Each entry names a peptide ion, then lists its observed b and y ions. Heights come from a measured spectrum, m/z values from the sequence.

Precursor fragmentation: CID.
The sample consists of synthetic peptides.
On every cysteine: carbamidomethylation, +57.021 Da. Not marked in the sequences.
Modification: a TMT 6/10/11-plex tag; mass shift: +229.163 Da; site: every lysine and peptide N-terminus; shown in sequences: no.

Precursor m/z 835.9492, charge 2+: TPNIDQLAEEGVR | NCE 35
330.669  0.030 "y6^2+", 331.218  0.360 "b1",
460.251  0.140 "y4", 542.314  0.070 "b3",
589.294  0.040 "y5", 655.398  0.060 "b4",
660.331  0.130 "y6", 670.844  0.090 "y12^2+",
770.425  0.770 "b5", 773.415  0.070 "y7",
898.483  0.100 "b6", 901.474  0.500 "y8",
1011.567  0.120 "b7", 1016.501  0.130 "y9",
1082.604  0.100 "b8", 1129.585  0.070 "y10",
1211.647  0.180 "b9", 1243.628  0.040 "y11",
1340.680  1.000 "y12", 1397.711  0.040 "b11",
1496.779  0.120 "b12"

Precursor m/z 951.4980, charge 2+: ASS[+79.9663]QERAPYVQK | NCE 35
301.207  0.040 "b1", 376.276  0.300 "y1",
388.239  0.080 "b2", 504.334  0.430 "y2",
545.832  0.110 "y7^2+", 555.238  0.050 "b3",
568.769  0.030 "b8^2+", 603.403  0.230 "y3",
610.353  0.030 "y8^2+", 650.300  0.010 "b9^2+",
674.383  0.150 "y9^2+", 683.296  0.050 "b4",
699.834  0.040 "b10^2+", 757.882  0.060 "y10^2+",
763.864  0.100 "b11^2+", 766.466  0.060 "y4",
801.398  0.030 "y11^2+", 812.339  0.320 "b5",
863.519  0.850 "y5", 934.556  1.000 "y6",
968.440  0.180 "b6", 1039.477  0.350 "b7",
1090.657  0.590 "y7", 1136.530  0.050 "b8",
1219.700  0.140 "y8", 1299.593  0.080 "b9",
1347.758  0.290 "y9", 1398.662  0.210 "b10",
1514.757  0.030 "y10", 1526.720  0.210 "b11"

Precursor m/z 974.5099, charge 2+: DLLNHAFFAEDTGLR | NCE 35
345.197  0.460 "b1", 446.272  1.000 "y4",
458.281  0.310 "b2", 520.790  0.060 "b7^2+",
561.299  0.190 "y5", 563.780  0.020 "y10^2+",
571.365  0.370 "b3", 594.324  0.060 "b8^2+",
629.843  0.030 "b9^2+", 632.309  0.050 "y11^2+",
685.408  0.540 "b4", 689.331  0.020 "y12^2+",
690.342  0.090 "y6", 694.364  0.050 "b10^2+",
745.873  0.020 "y13^2+", 751.878  0.040 "b11^2+",
761.379  0.230 "y7", 802.401  0.250 "b12^2+",
822.467  0.530 "b5", 830.912  0.040 "b13^2+",
887.454  0.120 "b14^2+", 893.504  0.430 "b6",
908.447  0.330 "y8", 1040.573  0.240 "b7",
1055.516  0.540 "y9", 1126.553  0.480 "y10",
1187.641  0.180 "b8", 1258.678  0.090 "b9",
1263.612  0.440 "y11", 1377.655  0.370 "y12",
1387.721  0.150 "b10", 1490.739  0.170 "y13",
1502.748  0.590 "b11", 1603.795  0.160 "b12",
1773.901  0.080 "b14"

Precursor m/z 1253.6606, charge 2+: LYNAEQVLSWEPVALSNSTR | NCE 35
477.242  0.020 "y4", 506.318  0.080 "b2",
564.274  0.080 "y5", 620.361  0.160 "b3",
677.358  0.080 "y6", 691.398  0.130 "b4",
748.395  0.120 "y7", 820.440  0.300 "b5",
847.463  0.020 "y8", 944.516  1.000 "y9",
948.499  0.550 "b6", 1047.567  0.620 "b7",
1073.559  0.390 "y10", 1160.651  0.530 "b8",
1259.638  0.160 "y11", 1346.670  0.600 "y12",
1433.763  0.050 "b10", 1459.754  0.460 "y13",
1558.822  0.170 "y14", 1562.805  0.430 "b11",
1659.858  0.010 "b12", 1686.881  0.130 "y15",
1758.926  0.050 "b13", 1815.924  0.080 "y16",
1829.964  0.030 "b14", 1886.961  0.060 "y17",
1943.048  0.030 "b15"

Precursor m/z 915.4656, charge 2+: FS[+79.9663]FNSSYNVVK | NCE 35
376.276  0.920 "y1", 377.239  0.440 "b1",
475.344  0.480 "y2", 544.237  0.130 "b2",
574.413  0.160 "y3", 643.851  0.040 "y9^2+",
688.456  0.310 "y4", 691.305  0.030 "b3",
727.350  0.150 "y10^2+", 805.348  0.390 "b4",
851.519  0.570 "y5", 892.380  0.180 "b5",
938.551  0.520 "y6", 979.412  0.010 "b6",
1025.583  0.470 "y7", 1139.626  0.540 "y8",
1142.476  0.040 "b7", 1256.519  0.110 "b8",
1286.694  1.000 "y9", 1355.587  0.550 "b9",
1453.693  0.120 "y10", 1454.656  0.540 "b10"